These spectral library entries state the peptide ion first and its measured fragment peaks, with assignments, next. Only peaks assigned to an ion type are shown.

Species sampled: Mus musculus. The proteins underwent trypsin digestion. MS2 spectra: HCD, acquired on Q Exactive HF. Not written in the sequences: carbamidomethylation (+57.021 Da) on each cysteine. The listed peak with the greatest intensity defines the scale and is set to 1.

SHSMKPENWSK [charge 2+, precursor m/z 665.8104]
[129.102] 0.41 = y1-H2O, [130.085] 0.14 = y1-NH3,
[147.112] 0.13 = y1, [197.102] 0.20 = a2,
[225.098] 1.00 = b2, [234.143] 0.14 = y2,
[294.119] 0.16 = b3-H2O, [312.130] 0.19 = b3,
[760.356] 0.33 = y6, [1106.524] 0.17 = y9
Assignment confidence: very strong

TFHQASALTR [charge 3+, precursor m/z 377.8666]
[120.081] 0.41 = imm F, [158.092] 0.27 = y1-NH3,
[175.118] 1.00 = y1, [221.128] 0.12 = a2,
[259.139] 0.13 = y2-NH3, [276.166] 0.47 = y2,
[368.174] 0.12 = b3-H2O, [386.179] 0.19 = b3,
[389.249] 0.43 = y3, [413.193] 0.13 = internal-FHQ,
[460.286] 0.37 = y4, [547.318] 0.20 = y5,
[618.360] 0.18 = y6, [746.416] 0.17 = y7
Assignment confidence: very strong

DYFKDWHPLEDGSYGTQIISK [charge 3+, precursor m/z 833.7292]
[120.081] 0.53 = imm F, [129.102] 0.64 = y1-H2O,
[130.086] 0.16 = y1-NH3, [136.075] 0.50 = imm Y,
[147.112] 0.20 = y1, [159.091] 0.12 = imm W,
[183.149] 0.30 = internal-PL-CO, [201.122] 0.07 = internal-IS,
[211.143] 0.18 = internal-PL, [216.134] 0.12 = y2-H2O,
[234.144] 0.50 = y2, [251.102] 1.00 = a2,
[276.169] 0.11 = internal-FK, [279.096] 0.35 = b2,
[287.134] 0.08 = internal-GTQ, [324.143] 0.11 = internal-WH,
[340.184] 0.09 = internal-PLE, [347.227] 0.25 = y3,
[439.168] 0.12 = internal-DWH, [455.211] 0.12 = internal-PLED,
[460.310] 0.09 = y4, [496.717] 0.08 = b7++,
[567.262] 0.16 = internal-KDWH, [669.285] 0.20 = b5,
[746.440] 0.13 = y7, [855.361] 0.09 = b6,
[909.495] 0.13 = y8, [964.425] 0.16 = a7,
[992.421] 0.42 = b7, [1037.514] 0.08 = y18++,
[1053.542] 0.16 = y10, [1168.580] 0.14 = y11,
[1297.613] 0.16 = y12, [1507.776] 0.20 = y14
Assignment confidence: very strong

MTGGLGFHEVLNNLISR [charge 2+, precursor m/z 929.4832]
[120.081] 0.53 = imm F, [175.118] 0.47 = y1,
[216.097] 0.13 = internal-TGG, [262.150] 0.29 = y2,
[267.108] 0.13 = internal-HE, [285.134] 0.12 = internal-FH,
[329.178] 0.12 = internal-TGGL, [347.137] 0.25 = b4,
[375.233] 0.15 = y3, [597.829] 0.39 = y10++,
[602.358] 0.15 = y5, [699.872] 0.19 = y12++,
[716.401] 0.39 = y6, [756.412] 0.14 = y13++,
[773.376] 0.16 = a8, [801.373] 0.18 = b8,
[813.443] 0.38 = y15++, [829.485] 0.60 = y7,
[863.962] 0.23 = y16++, [920.478] 0.23 = parent-H2O++,
[920.966] 0.24 = parent-NH3++, [1029.480] 0.21 = b10,
[1057.595] 0.91 = y9, [1194.654] 1.00 = y10,
[1341.721] 0.24 = y11, [1398.743] 0.56 = y12,
[1625.875] 0.12 = y15
Assignment confidence: very strong

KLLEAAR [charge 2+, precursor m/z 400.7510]
[158.092] 0.11 = y1-NH3, [175.118] 0.40 = y1,
[225.158] 0.04 = b2-NH3, [229.129] 0.10 = y2-NH3,
[242.185] 0.06 = b2, [246.155] 0.04 = y2,
[314.170] 0.05 = internal-LEA, [317.193] 0.08 = y3,
[446.235] 0.10 = y4, [559.318] 1.00 = y5,
[672.401] 0.21 = y6
Assignment confidence: strong
Could also be: LKAEIAR - very weak

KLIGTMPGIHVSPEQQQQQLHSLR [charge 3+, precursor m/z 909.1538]
[175.118] 0.66 = y1, [242.147] 0.17 = internal-QL,
[355.270] 0.30 = b3, [358.208] 0.17 = y3-NH3,
[375.233] 0.55 = y3, [512.291] 0.51 = y4,
[524.800] 0.46 = b10++, [644.374] 0.28 = b6,
[753.432] 0.18 = y6, [881.486] 0.19 = y7,
[911.535] 0.30 = b9, [1009.550] 0.19 = y8,
[1041.543] 0.49 = y18++, [1042.033] 0.67 = b19-H2O++,
[1186.090] 0.27 = y21++, [1186.593] 0.50 = y21++ isotope,
[1242.637] 0.17 = y22++, [1491.774] 0.87 = y12,
[1578.789] 1.00 = y13
Assignment confidence: very strong